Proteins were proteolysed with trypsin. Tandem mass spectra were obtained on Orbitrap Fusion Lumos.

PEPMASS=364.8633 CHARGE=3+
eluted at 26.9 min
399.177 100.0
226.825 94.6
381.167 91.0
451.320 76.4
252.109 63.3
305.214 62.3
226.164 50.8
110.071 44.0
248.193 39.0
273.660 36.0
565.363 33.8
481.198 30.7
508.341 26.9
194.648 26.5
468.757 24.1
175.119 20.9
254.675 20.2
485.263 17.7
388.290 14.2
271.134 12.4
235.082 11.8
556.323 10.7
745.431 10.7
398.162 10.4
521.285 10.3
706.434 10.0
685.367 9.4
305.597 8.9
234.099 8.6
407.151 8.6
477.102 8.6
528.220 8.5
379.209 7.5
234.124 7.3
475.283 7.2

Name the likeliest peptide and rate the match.
HNFEGGK[+304.2071]
Match confidence: 0.95

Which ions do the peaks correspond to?
451.32 is y1, 226.16 is y1^2, 508.34 is y2, 254.68 is y2^2, 565.36 is y3, 252.11 is b2, 399.18 is b3, 528.22 is b4, 234.10 is b2-H2O, 235.08 is b2-NH3, 381.17 is b3-H2O, 110.07 is imm H, 305.21 is whole tag

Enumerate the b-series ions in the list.
b2, b3 and b4.

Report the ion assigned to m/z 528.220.
Ion: b4. m/z: 528.220. Corresponds to the first 4 residues (HNFE), charge 1+.

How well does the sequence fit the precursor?
The calculated m/z is 364.8634, so the error is -0.3 ppm.